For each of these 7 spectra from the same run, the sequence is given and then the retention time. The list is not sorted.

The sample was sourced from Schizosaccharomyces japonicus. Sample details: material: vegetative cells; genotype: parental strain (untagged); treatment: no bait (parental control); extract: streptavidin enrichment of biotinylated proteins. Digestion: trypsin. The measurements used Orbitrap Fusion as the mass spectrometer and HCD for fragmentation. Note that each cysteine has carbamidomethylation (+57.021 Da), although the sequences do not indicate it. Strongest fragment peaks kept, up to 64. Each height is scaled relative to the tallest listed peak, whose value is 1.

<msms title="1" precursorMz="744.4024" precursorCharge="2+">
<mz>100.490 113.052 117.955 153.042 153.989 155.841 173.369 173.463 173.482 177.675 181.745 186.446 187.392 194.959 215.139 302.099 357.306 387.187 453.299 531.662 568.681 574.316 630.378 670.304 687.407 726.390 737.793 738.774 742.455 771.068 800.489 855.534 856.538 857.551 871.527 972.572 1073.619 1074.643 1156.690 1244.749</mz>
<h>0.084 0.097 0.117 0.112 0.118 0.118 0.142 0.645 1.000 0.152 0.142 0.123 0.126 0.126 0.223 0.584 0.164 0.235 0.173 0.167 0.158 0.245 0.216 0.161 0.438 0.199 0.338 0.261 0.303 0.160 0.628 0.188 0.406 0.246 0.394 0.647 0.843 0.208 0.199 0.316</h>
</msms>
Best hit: GEDLTTALLDAGLAK [firm, 99%]
Peak assignments:
574.316,y6
687.407,y7
800.489,y8
871.527,y9
972.572,y10
1073.619,y11
302.099,b3
670.304,b7-18
Recorded at 55.7 min

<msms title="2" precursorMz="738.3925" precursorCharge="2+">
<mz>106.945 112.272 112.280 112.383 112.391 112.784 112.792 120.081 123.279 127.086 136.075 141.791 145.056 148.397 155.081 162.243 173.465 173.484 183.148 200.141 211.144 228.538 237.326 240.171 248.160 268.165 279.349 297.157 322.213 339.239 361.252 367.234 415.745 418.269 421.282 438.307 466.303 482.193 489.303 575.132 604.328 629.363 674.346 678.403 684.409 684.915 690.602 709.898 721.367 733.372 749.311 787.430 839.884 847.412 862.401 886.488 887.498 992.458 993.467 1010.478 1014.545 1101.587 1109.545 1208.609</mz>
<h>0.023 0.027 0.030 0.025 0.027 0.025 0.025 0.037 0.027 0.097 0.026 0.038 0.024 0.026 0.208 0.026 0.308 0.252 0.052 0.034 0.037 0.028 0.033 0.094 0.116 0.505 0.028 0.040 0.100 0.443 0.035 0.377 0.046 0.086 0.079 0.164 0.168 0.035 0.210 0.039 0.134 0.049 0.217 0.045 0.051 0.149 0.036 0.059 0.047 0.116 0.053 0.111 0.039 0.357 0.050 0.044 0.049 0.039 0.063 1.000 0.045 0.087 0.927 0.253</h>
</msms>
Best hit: GPLVVYNEDAGITK [firm, 99%]
Peak assignments:
248.160,y2
418.269,y4
489.303,y5
604.328,y6
733.372,y7
847.412,y8
1010.478,y9
1109.545,y10
1208.609,y11
155.081,b2
268.165,b3
367.234,b4
466.303,b5
629.363,b6
992.458,y9-18
127.086,a2
240.171,a3
339.239,a4
438.307,a5
183.148,internal PL-28
211.144,internal PL
136.075,imm. Y
Recorded at 36.7 min

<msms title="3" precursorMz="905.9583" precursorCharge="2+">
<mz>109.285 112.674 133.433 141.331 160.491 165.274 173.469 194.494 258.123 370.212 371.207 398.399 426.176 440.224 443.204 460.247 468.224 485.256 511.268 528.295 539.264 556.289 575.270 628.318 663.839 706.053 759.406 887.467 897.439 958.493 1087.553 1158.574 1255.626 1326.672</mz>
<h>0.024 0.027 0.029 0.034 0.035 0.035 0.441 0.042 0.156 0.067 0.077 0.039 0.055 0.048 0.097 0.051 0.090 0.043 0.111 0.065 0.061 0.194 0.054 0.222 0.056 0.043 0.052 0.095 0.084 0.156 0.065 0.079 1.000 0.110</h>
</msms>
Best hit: WALNAPAEAQAIDDAVR [firm, 99%]
Peak assignments:
460.247,y4
575.270,y5
759.406,y7
887.467,y8
958.493,y9
1087.553,y10
1158.574,y11
1255.626,y12
628.318,y12(2+)
1326.672,y13
663.839,y13(2+)
258.123,b2
371.207,b3
485.256,b4
556.289,b5
468.224,b4-17
539.264,b5-17
528.295,a5
897.439,prec-17(2+)
370.212,internal ALNA
Recorded at 51.5 min

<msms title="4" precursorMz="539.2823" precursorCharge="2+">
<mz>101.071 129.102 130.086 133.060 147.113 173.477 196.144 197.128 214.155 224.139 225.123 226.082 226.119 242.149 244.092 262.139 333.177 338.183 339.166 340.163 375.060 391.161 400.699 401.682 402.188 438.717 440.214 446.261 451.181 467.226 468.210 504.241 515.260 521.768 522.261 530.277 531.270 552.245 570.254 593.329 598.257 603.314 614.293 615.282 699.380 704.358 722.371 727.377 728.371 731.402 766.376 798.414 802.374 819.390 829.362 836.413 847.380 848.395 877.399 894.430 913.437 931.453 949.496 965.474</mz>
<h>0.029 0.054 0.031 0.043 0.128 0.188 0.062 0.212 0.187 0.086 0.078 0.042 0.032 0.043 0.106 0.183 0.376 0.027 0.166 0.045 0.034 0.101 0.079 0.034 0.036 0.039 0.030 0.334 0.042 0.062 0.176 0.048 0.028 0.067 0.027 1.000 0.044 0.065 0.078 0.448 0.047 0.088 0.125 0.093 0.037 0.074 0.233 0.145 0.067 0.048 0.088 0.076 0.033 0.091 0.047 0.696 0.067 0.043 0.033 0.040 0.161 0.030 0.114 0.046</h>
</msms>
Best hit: QLNEFLADK [firm, 99%]
Peak assignments:
147.113,y1
262.139,y2
333.177,y3
446.261,y4
593.329,y5
722.371,y6
836.413,y7
949.496,y8
242.149,b2
931.453,b8
129.102,y1-18
130.086,y1-17
704.358,y6-18
819.390,y7-17
224.139,b2-18
225.123,b2-17
338.183,b3-18
339.166,b3-17
467.226,b4-18
468.210,b4-17
614.293,b5-18
615.282,b5-17
727.377,b6-18
798.414,b7-18
913.437,b8-18
101.071,a1
214.155,a2
530.277,prec-18(2+)
226.082,internal NE-18
244.092,internal NE
391.161,internal NEF
504.241,internal LNEF
Probable co-eluting peptide: LAQYPDFPK/2 at m/z 539.78, with y5 603.314, y6 766.376, y7 894.430, y8 965.474
Recorded at 35.5 min

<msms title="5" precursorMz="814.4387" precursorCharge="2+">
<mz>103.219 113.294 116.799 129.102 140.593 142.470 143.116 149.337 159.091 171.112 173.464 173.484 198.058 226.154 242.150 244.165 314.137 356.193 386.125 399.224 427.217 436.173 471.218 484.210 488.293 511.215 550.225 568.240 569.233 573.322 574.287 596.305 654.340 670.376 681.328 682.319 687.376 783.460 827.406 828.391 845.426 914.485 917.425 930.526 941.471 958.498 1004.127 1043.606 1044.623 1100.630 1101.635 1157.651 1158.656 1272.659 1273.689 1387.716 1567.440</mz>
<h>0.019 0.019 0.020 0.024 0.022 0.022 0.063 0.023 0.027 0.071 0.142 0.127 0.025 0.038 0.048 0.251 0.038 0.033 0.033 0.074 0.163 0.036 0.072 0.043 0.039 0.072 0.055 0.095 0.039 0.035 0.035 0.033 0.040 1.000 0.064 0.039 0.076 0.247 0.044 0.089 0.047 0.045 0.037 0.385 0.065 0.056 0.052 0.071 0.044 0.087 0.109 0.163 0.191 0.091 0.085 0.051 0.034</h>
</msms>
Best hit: GLANDGGLFIPSEIPK [firm, 99%]
Peak assignments:
244.165,y2
573.322,y5
670.376,y6
783.460,y7
930.526,y8
1043.606,y9
1100.630,y10
1157.651,y11
171.112,b2
242.150,b3
356.193,b4
471.218,b5
958.498,b10
129.102,y1-18
226.154,y2-18
511.215,b6-17
568.240,b7-17
827.406,b9-18
828.391,b9-17
941.471,b10-17
143.116,a2
427.217,internal IPSE
1101.635,y10 iso1
1158.656,y11 iso1
Recorded at 51.4 min

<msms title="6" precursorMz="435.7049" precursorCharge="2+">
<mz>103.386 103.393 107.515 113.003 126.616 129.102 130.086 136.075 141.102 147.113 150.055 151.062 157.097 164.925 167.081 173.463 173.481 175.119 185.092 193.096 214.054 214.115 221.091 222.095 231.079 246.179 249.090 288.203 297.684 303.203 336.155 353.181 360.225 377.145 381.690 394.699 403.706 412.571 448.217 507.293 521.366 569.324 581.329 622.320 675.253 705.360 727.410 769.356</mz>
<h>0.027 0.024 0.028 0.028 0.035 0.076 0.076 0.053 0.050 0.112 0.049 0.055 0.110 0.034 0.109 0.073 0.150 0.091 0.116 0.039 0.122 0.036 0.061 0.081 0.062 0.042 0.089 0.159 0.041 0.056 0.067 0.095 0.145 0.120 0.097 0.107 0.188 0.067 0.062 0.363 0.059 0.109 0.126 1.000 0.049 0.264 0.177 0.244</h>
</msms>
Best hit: TM(+15.99)DFGGVK [firm, 99%]
Peak assignments:
147.113,y1
246.179,y2
303.203,y3
360.225,y4
507.293,y5
622.320,y6
769.356,y7
249.090,b2
129.102,y1-18
130.086,y1-17
705.360,y7-64
185.092,b2-64
231.079,b2-18
403.706,prec-64(2+)
157.097,internal GV
377.145,internal DFGG
Recorded at 19.4 min

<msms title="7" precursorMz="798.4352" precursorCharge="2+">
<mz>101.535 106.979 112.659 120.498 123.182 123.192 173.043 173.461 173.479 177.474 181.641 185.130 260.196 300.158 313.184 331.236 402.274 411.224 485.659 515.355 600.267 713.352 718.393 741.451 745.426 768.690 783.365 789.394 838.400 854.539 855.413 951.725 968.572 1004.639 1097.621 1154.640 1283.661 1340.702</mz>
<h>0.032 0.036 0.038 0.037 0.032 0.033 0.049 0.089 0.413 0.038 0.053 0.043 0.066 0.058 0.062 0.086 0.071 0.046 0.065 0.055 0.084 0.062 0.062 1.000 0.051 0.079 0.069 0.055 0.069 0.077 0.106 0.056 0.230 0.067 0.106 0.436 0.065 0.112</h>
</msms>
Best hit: AALGEGENIPELAALK [firm, 99%]
Peak assignments:
260.196,y2
331.236,y3
402.274,y4
515.355,y5
741.451,y7
854.539,y8
968.572,y9
1097.621,y10
1154.640,y11
1283.661,y12
1340.702,y13
313.184,b4
855.413,b9
718.393,y14-18(2+)
838.400,b9-17
185.130,internal AL
300.158,internal LGE
411.224,internal PELA
Recorded at 48.8 min